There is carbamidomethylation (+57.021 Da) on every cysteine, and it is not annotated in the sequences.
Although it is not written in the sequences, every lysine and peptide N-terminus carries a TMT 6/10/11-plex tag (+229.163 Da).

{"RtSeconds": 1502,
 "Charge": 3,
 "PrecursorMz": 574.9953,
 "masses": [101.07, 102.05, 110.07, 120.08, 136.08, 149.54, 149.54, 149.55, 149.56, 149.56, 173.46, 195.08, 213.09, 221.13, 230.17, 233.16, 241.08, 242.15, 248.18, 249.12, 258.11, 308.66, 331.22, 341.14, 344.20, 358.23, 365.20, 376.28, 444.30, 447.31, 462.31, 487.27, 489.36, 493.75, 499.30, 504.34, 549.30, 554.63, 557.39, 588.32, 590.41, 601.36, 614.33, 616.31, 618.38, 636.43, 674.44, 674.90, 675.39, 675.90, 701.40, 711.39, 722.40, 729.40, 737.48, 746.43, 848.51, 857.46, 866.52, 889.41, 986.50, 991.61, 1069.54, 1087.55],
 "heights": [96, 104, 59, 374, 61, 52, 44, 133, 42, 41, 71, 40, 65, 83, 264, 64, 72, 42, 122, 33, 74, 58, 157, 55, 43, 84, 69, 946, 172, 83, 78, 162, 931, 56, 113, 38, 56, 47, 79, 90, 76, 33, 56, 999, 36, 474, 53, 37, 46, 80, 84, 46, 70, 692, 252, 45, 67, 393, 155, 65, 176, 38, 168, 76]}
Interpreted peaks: y1+ +K (376.28), y2+ +I (489.36), y3+ +F (636.43), y4+ +T (737.48), y5+ +E (866.52), b1+ +Q (358.23), b2+ +E (487.27), b3+ +E (616.31), b4+ +I (729.40), b5+ +Q (857.46), b6+ +E (986.50), b7+ +T (1087.55), y5-H2O+ (848.51), b4-H2O+ (711.39), b7-H2O+ (1069.54), a3+ (588.32), a4+ (701.40), TF-CO internal (221.13), IQ internal (242.15), TF internal (249.12), QE internal (258.11), imm. Q (101.07), imm. E (102.05), imm. F (120.08), intact tag (230.17)
Putative peptide: QEEIQETFIK
Match confidence: firm
Modified residues: only the fixed ones
Precursor error: +2.0 ppm
Matched intensity: 72%
Backbone bonds with an ion: 9 of 9
Protein match: DmX-like protein 1 (DMXL1, Q9Y485)
Observed mass: 1721.964 Da
Stretches of unproven order: none

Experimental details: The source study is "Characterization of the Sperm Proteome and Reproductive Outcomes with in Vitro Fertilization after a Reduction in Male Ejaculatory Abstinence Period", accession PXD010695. The biological source of the sample is Homo sapiens. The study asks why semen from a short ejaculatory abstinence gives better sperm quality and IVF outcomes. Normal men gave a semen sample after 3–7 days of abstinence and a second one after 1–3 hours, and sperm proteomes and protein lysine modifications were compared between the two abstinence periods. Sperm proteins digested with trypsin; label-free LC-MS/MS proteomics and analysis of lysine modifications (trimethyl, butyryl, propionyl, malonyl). Sample conditions: material: sperm from semen; clinical group: normal. Digestion was done with trypsin. The fragmentation method was HCD, and the measurements were made on Orbitrap Fusion.